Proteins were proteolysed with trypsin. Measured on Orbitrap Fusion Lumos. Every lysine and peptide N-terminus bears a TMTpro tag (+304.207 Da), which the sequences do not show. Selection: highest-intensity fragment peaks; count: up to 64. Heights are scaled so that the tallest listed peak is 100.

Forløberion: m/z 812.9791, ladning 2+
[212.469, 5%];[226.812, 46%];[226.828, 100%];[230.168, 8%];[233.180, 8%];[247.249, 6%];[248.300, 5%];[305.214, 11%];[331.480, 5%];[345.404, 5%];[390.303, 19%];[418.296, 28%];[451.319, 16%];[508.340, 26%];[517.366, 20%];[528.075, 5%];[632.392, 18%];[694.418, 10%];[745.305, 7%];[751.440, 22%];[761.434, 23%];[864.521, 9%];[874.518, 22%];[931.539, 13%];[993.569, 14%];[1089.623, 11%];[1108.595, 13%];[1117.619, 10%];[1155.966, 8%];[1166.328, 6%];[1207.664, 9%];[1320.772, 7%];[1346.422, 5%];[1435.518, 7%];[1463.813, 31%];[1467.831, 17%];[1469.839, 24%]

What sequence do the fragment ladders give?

Precursor: m/z 812.9791; charge: 2+; neutral mass: 1623.944 Da.

y series, reading in from the C-terminus, initial value water plus a proton (19.018):
y1 451.319: +432.301 = K(+304.21)
y2 508.340: +57.021 = G
y3 694.418: +186.078 = W
y4 751.440: +57.022 = G
y5 864.521: +113.081 = L/I
y6 993.569: +129.048 = E
y7 1108.595: +115.026 = D
y8 1207.664: +99.069 = V
Interval from the last y ion to the full peptide (MH+): 417.29 = L/I with the terminal +304.21

Series: b; read from: N-terminus; start: a proton (1.007):
b1 418.296: +417.289 = L/I with the terminal +304.21
b2 517.366: +99.070 = V
b3 632.392: +115.026 = D
b4 761.434: +129.042 = E
b5 874.518: +113.084 = L/I
b6 931.539: +57.021 = G
b7 1117.619: +186.080 = W
What is left from the last b ion to MH+ less water: 489.32 = a gap (could be G + K(+304.21), in either order)

So the match is IVDELGWGK, and its mass works out to 1623.948 Da. Note that the steps do not separate L from I.

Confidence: 99%
Peak labels:
ion	m/z
y1	451.319
y2	508.340
y3	694.418
y4	751.440
y5	864.521
y6	993.569
y7	1108.595
y8	1207.664
b1	418.296
b2	517.366
b3	632.392
b4	761.434
b5	874.518
b6	931.539
b7	1117.619
a1	390.303
a7	1089.623
tag ion	305.214